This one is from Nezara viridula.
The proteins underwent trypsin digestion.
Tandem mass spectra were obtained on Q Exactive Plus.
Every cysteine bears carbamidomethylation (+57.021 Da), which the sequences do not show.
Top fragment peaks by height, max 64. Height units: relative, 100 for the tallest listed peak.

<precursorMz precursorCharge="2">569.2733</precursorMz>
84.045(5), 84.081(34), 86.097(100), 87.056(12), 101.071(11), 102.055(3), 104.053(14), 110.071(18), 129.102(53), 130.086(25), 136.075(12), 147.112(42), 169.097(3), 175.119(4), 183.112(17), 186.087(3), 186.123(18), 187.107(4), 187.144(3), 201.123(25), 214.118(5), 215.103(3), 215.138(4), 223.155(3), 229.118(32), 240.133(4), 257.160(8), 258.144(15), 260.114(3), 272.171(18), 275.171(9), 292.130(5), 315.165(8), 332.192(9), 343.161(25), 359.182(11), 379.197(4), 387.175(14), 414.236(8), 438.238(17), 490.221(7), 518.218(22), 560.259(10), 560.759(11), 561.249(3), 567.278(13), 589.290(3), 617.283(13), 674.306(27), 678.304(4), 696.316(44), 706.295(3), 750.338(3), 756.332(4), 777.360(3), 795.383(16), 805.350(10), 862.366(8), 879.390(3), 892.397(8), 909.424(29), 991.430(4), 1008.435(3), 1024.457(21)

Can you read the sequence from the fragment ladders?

A neutral mass of 1136.532 Da follows from the precursor at m/z 569.2733 with charge 2+.

y ladder, starting at 19.018 for water plus a proton, read from the C-terminus:
y1 147.112: +128.094 = K
y2 275.171: +128.059 = Q
y3 438.238: +163.067 = Y
y4 567.278: +129.040 = E
y5 696.316: +129.038 = E
y6 795.383: +99.067 = V
y7 909.424: +114.041 = N
y8 1024.457: +115.033 = D
The last y ion falls 113.08 short of MH+, which corresponds to L/I

b series, read from the N-terminus, beginning at a proton (1.007):
b2 229.118: +228.111 = maybe D + L/I, or E + V, or M + P; order not shown
b3 343.161: +114.043 = N
b(n) 991.430: +648.269 = residues not identified by this step
Going from the last b ion to the whole peptide (MH+ minus water): 128.10 = K

Peptide: LDNVEEYQK | calculated mass: 1136.535 Da. These steps cannot tell L from I.

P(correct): 99%
Assignments: [(84.045, "Imm-E-H2O"), (84.081, "Imm-K-NH3"), (86.097, "Imm-L/I"), (87.056, "Imm-N"), (101.071, "Imm-Q"), (102.055, "Imm-E"), (129.102, "y1-H2O"), (130.086, "y1-NH3"), (136.075, "Imm-Y"), (147.112, "y1"), (186.123, "int(NV-CO)"), (201.123, "a2"), (214.118, "int(NV)"), (229.118, "b2"), (257.160, "y2-H2O"), (258.144, "y2-NH3"), (275.171, "y2"), (292.130, "int(YQ)"), (315.165, "a3"), (343.161, "b3"), (438.238, "y3"), (560.259, "prec-H2O(2+)"), (560.759, "prec-NH3(2+)"), (567.278, "y4"), (678.304, "y5-H2O"), (696.316, "y5"), (795.383, "y6"), (892.397, "y7-NH3"), (909.424, "y7"), (991.430, "b8"), (1024.457, "y8")]